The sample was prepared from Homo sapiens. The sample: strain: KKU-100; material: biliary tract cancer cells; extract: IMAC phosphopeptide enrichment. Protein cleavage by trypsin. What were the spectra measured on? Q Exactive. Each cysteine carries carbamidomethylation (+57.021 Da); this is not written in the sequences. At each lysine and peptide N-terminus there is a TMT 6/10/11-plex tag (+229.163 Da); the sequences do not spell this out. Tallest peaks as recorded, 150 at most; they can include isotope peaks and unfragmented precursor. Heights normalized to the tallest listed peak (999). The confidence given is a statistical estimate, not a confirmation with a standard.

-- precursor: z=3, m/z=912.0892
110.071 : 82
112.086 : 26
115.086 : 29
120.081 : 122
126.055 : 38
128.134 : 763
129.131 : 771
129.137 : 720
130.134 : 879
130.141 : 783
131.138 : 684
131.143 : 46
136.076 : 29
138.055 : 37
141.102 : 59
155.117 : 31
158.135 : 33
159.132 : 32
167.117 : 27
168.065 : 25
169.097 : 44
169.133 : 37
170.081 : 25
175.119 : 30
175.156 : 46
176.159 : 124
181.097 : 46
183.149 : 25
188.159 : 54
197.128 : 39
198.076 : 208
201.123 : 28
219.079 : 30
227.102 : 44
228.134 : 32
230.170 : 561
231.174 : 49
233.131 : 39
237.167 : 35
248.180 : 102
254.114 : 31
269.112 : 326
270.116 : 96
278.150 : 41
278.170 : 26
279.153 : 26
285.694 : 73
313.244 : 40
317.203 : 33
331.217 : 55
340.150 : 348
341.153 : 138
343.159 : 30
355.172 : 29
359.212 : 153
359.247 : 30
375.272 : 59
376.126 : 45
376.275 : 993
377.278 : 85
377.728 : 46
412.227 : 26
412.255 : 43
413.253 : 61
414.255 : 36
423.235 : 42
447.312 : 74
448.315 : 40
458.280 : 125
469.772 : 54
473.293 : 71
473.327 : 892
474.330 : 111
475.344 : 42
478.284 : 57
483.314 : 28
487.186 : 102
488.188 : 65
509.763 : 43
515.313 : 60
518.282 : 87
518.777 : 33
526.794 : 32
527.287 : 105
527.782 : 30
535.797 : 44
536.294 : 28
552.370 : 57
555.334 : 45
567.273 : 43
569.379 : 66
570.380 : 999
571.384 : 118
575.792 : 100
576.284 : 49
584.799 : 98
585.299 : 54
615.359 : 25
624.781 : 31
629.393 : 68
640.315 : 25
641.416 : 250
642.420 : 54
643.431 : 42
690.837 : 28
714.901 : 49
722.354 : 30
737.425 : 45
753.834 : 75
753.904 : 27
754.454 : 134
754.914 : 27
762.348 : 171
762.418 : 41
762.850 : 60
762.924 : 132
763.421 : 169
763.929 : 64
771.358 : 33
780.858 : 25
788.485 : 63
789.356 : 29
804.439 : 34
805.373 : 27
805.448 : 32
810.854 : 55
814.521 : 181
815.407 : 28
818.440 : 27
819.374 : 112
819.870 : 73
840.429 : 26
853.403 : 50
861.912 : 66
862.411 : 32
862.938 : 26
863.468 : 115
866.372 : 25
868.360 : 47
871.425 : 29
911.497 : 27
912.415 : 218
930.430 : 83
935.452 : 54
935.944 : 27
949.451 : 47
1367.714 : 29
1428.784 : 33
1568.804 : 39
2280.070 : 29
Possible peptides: {"ERRT[+79.9663]PS[+79.9663]DDEEDNLFAPPK": "99%"}
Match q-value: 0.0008
Neutral mass: 2733.246 Da
Interpreted peaks:
376.275 y1
473.327 y2
237.167 y2^2+
570.380 y3
285.694 y3^2+
641.416 y4
788.485 y5
359.212 b1
515.313 b2
359.247 y1-17
552.370 y3-18
754.454 b4-98
377.728 b4-98^2+
567.273 b7-98^2+
624.781 b8-98^2+
868.360 b12-98^2+
331.217 a1
141.102 AP-28 internal
169.097 AP internal
228.134 NL internal
343.159 DNL internal
112.086 imm R-17
120.081 imm F
230.170 tag ion
128.134 tag reporter
129.131 tag reporter
129.137 tag reporter
130.134 tag reporter
130.141 tag reporter
131.138 tag reporter
131.143 tag reporter
231.174 tag ion isotope
377.278 y1 isotope
474.330 y2 isotope
571.384 y3 isotope
642.420 y4 isotope